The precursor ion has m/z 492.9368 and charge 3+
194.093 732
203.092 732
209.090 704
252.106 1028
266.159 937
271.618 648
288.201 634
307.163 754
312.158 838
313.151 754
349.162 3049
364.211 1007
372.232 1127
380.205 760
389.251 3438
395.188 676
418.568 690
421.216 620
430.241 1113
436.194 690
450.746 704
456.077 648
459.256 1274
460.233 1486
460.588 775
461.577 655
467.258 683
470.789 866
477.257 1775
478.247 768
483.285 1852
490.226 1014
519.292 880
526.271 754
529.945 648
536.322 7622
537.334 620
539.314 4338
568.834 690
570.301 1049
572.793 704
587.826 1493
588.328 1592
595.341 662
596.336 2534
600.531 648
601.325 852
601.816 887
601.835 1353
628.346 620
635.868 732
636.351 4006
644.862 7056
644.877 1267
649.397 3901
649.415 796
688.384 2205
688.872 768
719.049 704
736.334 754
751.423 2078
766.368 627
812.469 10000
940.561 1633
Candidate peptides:
  TSPNHKYIFTLR - 99%
Elemental formula: C68H105N19O18
Explained intensity: 63%
Bond coverage: 10 of 11
Protein match: Vesicle-fusing ATPase (Nsf, P46460)
Neutral mass: 1475.789 Da
Order taken from the database: L11-R12
Peak labels: 812.47: y(6), 536.32: y(4), 644.86: y(10) 2+, 539.31: y(8) 2+, 636.35: y(10)-NH3 2+, 649.40: y(5), 389.25: y(3), 349.16: internal PNH, 596.34: y(9) 2+, 688.38: y(11) 2+, 477.26: internal PNHK, 940.56: y(7), 588.33: y(9)-NH3 2+ 13C, 587.83: y(9)-NH3 2+, 459.26: y(11) 3+, 430.24: y(10) 3+, 266.16: internal HK, 519.29: y(4)-NH3, 470.79: y(7) 2+, 380.21: internal NHK, 436.19: internal SPNH, 288.20: y(2)

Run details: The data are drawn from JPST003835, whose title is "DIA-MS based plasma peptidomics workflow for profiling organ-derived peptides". Taxon: Mus musculus. Sample conditions: material: cerebellum; extract: endogenous peptide extract. Protease: none. Acquired on timsTOF HT.